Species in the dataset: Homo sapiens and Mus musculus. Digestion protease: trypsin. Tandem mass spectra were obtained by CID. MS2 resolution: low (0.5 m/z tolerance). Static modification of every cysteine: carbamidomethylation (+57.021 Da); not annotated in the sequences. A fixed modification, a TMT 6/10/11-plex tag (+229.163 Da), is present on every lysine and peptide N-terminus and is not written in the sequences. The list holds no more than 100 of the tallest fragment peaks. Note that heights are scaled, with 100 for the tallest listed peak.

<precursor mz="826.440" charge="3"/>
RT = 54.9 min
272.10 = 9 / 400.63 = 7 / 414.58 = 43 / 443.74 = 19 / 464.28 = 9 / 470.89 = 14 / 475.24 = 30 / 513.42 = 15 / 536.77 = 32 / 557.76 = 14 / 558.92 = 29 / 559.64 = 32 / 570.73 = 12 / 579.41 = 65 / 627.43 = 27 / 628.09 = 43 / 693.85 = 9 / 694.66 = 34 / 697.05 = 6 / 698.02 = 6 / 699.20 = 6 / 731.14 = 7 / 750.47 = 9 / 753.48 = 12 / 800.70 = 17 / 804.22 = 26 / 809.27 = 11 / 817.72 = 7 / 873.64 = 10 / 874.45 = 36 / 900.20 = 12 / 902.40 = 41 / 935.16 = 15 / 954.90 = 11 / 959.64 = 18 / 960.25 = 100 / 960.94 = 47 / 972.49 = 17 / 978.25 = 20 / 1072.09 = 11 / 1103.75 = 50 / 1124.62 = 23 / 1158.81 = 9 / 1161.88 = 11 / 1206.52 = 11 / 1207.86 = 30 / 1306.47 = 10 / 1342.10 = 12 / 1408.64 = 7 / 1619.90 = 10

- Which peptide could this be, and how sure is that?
  KAGLGSVSLDLCSGDTGEPR (99%)

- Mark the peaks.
  272.10 y2; 400.63 y8-H2O 2+; 414.58 b4 2+; 443.74 b5 2+; 536.77 b7 2+; 693.85 b10 2+; 694.66 y13-H2O 2+; 731.14 y7; 750.47 b11 2+; 753.48 y14 2+; 874.45 b13 2+; 902.40 b14 2+; 960.25 b15 2+; 972.49 b6; 978.25 y9; 1103.75 b18 2+; 1158.81 b8; 1206.52 y11

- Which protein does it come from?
  eEF1A lysine and N-terminal methyltransferase (Mettl13, Q91YR5, Mus musculus), residues 262 to 281.

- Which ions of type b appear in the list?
  b4, b5, b6, b7, b8, b10, b11, b13, b14, b15 and b18.

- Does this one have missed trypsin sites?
  Missed cleavages: 1; C-terminal to K1.